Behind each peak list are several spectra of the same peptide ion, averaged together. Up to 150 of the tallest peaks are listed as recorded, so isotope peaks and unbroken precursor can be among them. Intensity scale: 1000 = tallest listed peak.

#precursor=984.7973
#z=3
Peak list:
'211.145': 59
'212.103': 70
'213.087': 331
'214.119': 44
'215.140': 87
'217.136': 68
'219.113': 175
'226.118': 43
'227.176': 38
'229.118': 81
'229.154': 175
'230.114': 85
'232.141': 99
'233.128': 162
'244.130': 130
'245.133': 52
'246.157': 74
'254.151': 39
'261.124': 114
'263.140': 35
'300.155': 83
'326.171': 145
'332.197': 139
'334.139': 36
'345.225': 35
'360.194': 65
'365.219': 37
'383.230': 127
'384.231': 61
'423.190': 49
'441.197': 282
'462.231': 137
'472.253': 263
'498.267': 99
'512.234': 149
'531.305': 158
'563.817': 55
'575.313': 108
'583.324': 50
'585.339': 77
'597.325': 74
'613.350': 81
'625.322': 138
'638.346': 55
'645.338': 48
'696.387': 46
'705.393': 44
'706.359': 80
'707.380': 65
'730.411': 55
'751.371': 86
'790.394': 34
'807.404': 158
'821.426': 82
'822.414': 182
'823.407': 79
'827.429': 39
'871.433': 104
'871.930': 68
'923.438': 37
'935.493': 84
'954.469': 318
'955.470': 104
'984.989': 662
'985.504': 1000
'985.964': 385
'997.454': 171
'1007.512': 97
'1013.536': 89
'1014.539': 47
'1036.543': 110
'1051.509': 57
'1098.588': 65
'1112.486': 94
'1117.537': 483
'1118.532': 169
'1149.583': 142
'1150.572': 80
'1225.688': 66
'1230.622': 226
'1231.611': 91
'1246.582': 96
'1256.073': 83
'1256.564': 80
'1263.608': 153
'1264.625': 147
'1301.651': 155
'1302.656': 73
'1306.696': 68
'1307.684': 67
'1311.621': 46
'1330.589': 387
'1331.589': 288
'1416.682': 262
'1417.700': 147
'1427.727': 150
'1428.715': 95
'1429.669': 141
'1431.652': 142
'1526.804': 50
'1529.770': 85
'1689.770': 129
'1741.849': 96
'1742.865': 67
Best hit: QLGAGAFGGYQVNPYVGFEMGYDWLGR - 90%
Mods: none
Monoisotopic mass: 2951.3701 Da
Intensity explained: 17%
Bonds covered: 10 of 26
Protein's organism: Escherichia coli
Order taken from the database: Q1-A6, G8-V12, P14-Y15, G17-E19, M20-D23, G26-R27
Fragment ions: 232.141 -> y2+, 334.139 -> internal GFE, 345.225 -> y3+, 360.194 -> internal PYV, 498.267 -> b6+, 531.305 -> y4+, 645.338 -> b7+, 997.454 -> y8+, 1149.583 -> b12+, 1150.572 -> b12+ isotope, 1246.582 -> b13-NH3+, 1263.608 -> b13+, 1264.625 -> b13+ isotope, 1330.589 -> y11+, 1331.589 -> y11+ isotope, 1429.669 -> y12+, 1689.770 -> y14+

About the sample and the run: The biological source of the sample is Escherichia coli. The technique used to fragment the peptides was HCD.